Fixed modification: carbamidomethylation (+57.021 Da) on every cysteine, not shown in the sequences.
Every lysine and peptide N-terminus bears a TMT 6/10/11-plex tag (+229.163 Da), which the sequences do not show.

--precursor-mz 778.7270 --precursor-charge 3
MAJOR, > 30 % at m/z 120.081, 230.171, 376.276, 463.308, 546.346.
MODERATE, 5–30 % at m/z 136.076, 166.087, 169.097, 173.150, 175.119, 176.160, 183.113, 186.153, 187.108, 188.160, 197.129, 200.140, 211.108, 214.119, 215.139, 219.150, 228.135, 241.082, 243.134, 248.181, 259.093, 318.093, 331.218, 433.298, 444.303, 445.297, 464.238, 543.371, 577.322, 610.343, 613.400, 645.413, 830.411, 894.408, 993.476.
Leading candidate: M(ox)SLSDDVNLEEFVM(ox)SK
Assignment confidence: fairly high, 90%
Mods: oxidation on M1 and oxidation on M14; Chemical formula: C94[13C]8H166N20[15N]2O35S2; Monoisotopic mass: 2333.1536 Da; Mass error: +2.4 ppm; Neutral mass: 2333.159 Da; Residues the ladder does not order: M1-S2, S4-D6, N8-V13
Labelled peaks: immonium F (120.081), intact tag (230.171), int(SDD) (318.093), y1 (376.276), y2-H2O (445.297), y2 (463.308), b2 (464.238), y3-CH4SO (546.346), b3 (577.322), y3 (610.343), y4-CH4SO (645.413), b6-CH4SO (830.411), b6 (894.408), b7 (993.476)

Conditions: Origin (species): Emiliania huxleyi. Proteolysis was carried out with trypsin. Instrument and fragmentation method: Q Exactive HF, HCD.